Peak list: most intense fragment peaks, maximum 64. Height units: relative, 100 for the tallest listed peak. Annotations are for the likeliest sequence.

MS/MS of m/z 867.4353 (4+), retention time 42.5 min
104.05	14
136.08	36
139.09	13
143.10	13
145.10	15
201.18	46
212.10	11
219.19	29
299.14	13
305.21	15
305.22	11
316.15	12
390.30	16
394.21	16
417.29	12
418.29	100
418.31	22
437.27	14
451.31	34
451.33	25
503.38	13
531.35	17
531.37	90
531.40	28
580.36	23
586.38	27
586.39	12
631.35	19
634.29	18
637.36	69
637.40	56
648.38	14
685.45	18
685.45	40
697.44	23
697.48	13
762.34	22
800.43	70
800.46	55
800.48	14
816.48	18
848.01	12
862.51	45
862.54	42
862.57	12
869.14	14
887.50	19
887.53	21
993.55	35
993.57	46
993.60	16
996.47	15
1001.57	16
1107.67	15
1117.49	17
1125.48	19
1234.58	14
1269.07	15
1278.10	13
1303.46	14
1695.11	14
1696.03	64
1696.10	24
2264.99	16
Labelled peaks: 418.29 [b1], 531.37 [b2], 800.46 [y4], 993.57 [b6], 862.54 [b5], 136.08 [imm Y], 580.36 [y2], 390.30 [a1], 1269.07 [b22-NH3++], 104.05 [imm M], 503.38 [a2]
Peptide: [iTRAQ8plex]-IIPSFMIQGGDFTHGNGM[Oxidation]GGESIYGEK[iTRAQ8plex] - 60%
Neutral mass: 3465.712 Da

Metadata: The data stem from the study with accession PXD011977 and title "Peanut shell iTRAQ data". The sample was sourced from Arachis hypogaea. Sample details: run type: fraction series; material: shell; extract: high-pH reversed-phase peptide fraction; itraq channels: mixed treatment conditions. Peptides were produced with trypsin as the protease. Instrument: TripleTOF 5600.